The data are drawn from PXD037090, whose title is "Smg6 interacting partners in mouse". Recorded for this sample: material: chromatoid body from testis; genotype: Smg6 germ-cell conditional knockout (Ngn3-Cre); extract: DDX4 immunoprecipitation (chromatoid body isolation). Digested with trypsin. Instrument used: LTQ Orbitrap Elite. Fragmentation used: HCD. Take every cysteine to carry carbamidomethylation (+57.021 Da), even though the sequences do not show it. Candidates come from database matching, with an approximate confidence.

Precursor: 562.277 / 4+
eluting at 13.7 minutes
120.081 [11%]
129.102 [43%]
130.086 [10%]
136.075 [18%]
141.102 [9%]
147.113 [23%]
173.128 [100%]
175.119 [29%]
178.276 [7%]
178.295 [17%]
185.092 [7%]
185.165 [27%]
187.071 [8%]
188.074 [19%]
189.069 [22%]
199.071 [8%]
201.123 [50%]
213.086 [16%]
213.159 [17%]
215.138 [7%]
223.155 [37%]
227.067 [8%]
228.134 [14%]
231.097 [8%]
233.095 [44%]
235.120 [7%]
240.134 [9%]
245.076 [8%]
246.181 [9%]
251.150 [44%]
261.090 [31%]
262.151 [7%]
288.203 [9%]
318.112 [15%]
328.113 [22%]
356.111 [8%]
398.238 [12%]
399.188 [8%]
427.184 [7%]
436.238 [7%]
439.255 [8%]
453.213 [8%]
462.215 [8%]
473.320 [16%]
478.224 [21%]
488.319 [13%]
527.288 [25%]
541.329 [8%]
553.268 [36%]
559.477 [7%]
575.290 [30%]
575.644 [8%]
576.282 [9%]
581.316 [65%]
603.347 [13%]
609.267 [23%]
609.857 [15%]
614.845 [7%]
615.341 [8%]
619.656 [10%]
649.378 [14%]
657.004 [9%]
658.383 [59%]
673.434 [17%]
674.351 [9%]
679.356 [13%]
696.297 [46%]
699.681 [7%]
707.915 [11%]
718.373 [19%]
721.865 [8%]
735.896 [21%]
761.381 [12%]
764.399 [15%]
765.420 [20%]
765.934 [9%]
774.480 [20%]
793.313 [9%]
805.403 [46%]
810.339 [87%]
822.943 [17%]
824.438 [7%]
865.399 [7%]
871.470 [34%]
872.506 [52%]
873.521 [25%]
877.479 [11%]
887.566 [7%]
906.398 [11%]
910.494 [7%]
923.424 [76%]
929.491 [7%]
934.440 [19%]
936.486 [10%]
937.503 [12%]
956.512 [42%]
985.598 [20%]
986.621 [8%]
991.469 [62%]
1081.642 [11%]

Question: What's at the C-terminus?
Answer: R (arginine).

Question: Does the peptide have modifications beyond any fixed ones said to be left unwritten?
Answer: No, none.

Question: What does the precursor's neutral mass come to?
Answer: Neutral mass: 2245.079 Da; formula: (m/z − 1.00728) × 4.

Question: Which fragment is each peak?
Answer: 175.119 -> y1; 233.095 -> a2; 261.090 -> b2; 328.113 -> internal DPD; 427.184 -> internal PDDV; 439.255 -> y12³⁺; 473.320 -> y4; 541.329 -> y10²⁺; 581.316 -> y16³⁺; 609.857 -> y11²⁺; 619.656 -> y17³⁺; 649.378 -> y12-H2O²⁺; 658.383 -> y12²⁺; 673.434 -> y6; 707.915 -> y13²⁺; 765.420 -> y14²⁺; 774.480 -> y7; 822.943 -> y15²⁺; 871.470 -> y16²⁺; 887.566 -> y8; 1081.642 -> y10

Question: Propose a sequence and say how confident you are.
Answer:
#1 MEEDPDDVPHGHITSLAVKR, 0.99
Probably mixed in: MGESDDSILR, 2+, precursor 561.76. Ions: 189.069 -> b2; 288.203 -> y2; 318.112 -> b3; 488.319 -> y4; 603.347 -> y5; 718.373 -> y6; 805.403 -> y7; 934.440 -> y8; 991.469 -> y9